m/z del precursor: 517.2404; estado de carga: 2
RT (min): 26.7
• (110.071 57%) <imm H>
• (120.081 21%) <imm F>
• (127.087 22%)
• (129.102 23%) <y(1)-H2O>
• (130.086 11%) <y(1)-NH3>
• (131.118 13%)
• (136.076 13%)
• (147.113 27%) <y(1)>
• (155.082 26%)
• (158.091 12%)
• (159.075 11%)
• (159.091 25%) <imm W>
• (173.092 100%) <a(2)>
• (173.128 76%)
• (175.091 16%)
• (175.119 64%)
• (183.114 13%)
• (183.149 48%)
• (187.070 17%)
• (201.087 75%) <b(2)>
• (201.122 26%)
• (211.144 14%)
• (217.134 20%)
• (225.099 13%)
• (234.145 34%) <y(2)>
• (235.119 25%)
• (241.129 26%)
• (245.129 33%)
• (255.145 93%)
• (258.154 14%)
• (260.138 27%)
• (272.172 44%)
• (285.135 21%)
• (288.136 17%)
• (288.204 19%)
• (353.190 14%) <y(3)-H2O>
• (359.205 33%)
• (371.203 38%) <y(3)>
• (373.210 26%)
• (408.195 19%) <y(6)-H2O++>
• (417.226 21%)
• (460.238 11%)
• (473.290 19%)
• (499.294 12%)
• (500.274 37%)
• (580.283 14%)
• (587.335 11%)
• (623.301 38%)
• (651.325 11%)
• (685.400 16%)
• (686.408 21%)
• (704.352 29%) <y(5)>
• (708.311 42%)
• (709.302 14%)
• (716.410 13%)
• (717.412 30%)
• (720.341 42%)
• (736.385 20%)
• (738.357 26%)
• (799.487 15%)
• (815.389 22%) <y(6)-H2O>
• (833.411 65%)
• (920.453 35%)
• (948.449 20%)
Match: AEEWFHSK (prob. 98%)
Modified residues: none | Calculated monoisotopic mass: 1032.4665 Da | Error: -0.2 ppm | Share of listed intensity explained: 27% | Cleavages seen: 5 of 7 | Protein match: IF rod domain-containing protein (KRT13, A0A3Q1LJB2) | Peptide ends: one end was not made by the enzyme | Residues whose order the peaks leave open: A1-E2, W4-F5

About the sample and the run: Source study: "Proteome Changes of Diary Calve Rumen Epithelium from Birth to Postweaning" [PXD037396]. Sample source (organism): Bos taurus. Experimental condition: strain: Holstein; material: rumen epithelium. enzyme=trypsin. Run on Q Exactive HF, fragmented with HCD.